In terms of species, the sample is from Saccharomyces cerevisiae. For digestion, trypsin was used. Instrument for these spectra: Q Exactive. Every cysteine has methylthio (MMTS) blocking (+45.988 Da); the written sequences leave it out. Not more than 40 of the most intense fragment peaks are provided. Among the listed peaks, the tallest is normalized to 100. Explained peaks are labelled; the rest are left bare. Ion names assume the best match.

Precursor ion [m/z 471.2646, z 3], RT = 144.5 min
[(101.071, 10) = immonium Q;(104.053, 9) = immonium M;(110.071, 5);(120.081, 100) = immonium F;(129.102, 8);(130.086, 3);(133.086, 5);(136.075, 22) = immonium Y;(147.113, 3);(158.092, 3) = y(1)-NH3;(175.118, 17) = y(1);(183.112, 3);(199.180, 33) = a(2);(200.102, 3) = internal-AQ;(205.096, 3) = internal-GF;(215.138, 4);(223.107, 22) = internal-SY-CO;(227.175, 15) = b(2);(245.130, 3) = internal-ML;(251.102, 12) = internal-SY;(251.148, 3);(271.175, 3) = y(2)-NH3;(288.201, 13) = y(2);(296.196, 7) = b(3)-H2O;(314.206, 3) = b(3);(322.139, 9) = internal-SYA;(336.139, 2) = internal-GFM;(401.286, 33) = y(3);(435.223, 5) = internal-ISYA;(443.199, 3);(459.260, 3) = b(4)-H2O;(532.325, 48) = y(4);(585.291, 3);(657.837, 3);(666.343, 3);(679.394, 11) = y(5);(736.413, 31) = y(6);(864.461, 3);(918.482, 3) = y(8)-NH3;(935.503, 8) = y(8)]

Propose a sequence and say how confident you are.
1. IISYAQGFMLIR: 99%